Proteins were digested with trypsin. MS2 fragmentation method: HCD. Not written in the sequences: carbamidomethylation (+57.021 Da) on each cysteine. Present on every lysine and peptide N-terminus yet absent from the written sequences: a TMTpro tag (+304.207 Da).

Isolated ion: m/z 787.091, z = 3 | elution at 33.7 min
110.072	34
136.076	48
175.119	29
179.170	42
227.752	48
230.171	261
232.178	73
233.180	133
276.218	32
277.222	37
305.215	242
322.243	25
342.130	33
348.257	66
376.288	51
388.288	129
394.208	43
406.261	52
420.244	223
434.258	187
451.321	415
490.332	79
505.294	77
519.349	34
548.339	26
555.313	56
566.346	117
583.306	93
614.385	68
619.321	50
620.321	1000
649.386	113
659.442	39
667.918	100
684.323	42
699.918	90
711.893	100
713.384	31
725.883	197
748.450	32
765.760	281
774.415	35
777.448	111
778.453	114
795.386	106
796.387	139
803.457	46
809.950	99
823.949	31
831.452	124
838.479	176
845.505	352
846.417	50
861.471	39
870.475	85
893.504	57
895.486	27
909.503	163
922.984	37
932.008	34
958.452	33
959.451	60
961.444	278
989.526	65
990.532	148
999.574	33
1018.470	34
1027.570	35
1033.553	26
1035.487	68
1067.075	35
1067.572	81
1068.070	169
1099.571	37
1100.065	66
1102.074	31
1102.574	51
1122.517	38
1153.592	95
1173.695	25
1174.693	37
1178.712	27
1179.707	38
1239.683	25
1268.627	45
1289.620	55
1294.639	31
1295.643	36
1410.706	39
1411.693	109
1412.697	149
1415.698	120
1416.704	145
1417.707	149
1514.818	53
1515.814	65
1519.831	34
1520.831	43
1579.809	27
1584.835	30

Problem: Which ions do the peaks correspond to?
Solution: 451.321 -> y1 | 566.346 -> y2 | 713.384 -> y3 | 909.503 -> y5 | 699.918 -> y7(2+) | 870.475 -> y10(2+) | 434.258 -> b1 | 505.294 -> b2 | 620.321 -> b3 | 846.417 -> b5 | 961.444 -> b6 | 1018.470 -> b7 | 725.883 -> b8(2+) | 774.415 -> b9(2+) | 823.949 -> b10(2+) | 548.339 -> y2-H2O | 649.386 -> y3-CH4SO | 748.450 -> y4-CH4SO | 845.505 -> y5-CH4SO | 667.918 -> y7-CH4SO(2+) | 838.479 -> y10-CH4SO(2+) | 861.471 -> y10-H2O(2+) | 406.261 -> a1 | 765.760 -> precursor-CH4SO(3+) | 342.130 -> DPE internal | 831.452 -> PEDGK internal | 305.215 -> cleaved tag

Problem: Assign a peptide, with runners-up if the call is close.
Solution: EADPEDGKPVM[Oxidation]DK, probability 99%
Probably co-isolated: DYPDYYK (2+, m/z 786.42): 583.306 -> b2 | 614.385 -> y2 | 777.448 -> y3 | 795.386 -> b4 | 958.452 -> b5 | 989.526 -> y5